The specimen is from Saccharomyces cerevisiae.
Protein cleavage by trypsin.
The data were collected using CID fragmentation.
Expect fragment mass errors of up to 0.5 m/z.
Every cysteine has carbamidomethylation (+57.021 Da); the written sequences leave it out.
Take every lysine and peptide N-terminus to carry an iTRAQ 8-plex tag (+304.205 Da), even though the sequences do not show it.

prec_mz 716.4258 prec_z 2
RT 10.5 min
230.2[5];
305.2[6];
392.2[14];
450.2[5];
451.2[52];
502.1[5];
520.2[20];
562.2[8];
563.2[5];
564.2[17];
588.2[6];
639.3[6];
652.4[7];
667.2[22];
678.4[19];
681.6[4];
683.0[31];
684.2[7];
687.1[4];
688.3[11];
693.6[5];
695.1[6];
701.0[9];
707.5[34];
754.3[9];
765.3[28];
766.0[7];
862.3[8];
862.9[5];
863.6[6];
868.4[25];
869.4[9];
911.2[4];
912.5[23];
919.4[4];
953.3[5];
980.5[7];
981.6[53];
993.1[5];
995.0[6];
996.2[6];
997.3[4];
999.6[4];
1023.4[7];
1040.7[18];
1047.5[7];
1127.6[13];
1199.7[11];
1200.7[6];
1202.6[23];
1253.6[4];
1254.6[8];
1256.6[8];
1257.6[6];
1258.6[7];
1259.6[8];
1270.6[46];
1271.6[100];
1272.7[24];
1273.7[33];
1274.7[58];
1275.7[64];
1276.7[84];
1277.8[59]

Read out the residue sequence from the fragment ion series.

Precursor m/z 716.4258, charge 2+, neutral mass 1430.837 Da.

From a start of water plus a proton (19.018), the y ions read from the C-terminal end:
y1 451.2: +432.2 = K(+304.21)
y2 564.2: +113.0 = L/I
y3 678.4: +114.2 = N
y4 765.3: +86.9 = S
y5 912.5: +147.2 = F
y6 1040.7: +128.2 = Q
Whole peptide (MH+) minus the last y ion: 391.1 = S with the terminal +304.21

b series, read from the N-terminus, beginning at a proton (1.007):
b1 392.2: +391.2 = S with the terminal +304.21
b2 520.2: +128.0 = Q
b3 667.2: +147.0 = F
b4 754.3: +87.1 = S
b5 868.4: +114.1 = N
b6 981.6: +113.2 = L/I
From the last b ion to the whole peptide (MH+, less water): 432.2 = K(+304.21)

Matched peptide: SQFSNLK. Calculated mass: 1430.834 Da. The ladders do not distinguish L from I.

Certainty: firm, 99%
Peak labels:
451.2  y1
564.2  y2
678.4  y3
765.3  y4
912.5  y5
1040.7  y6
392.2  b1
520.2  b2
667.2  b3
754.3  b4
868.4  b5
981.6  b6
1023.4  y6-NH3
502.1  b2-H2O
639.3  a3
707.5  p-H2O^2+
869.4  b5 13C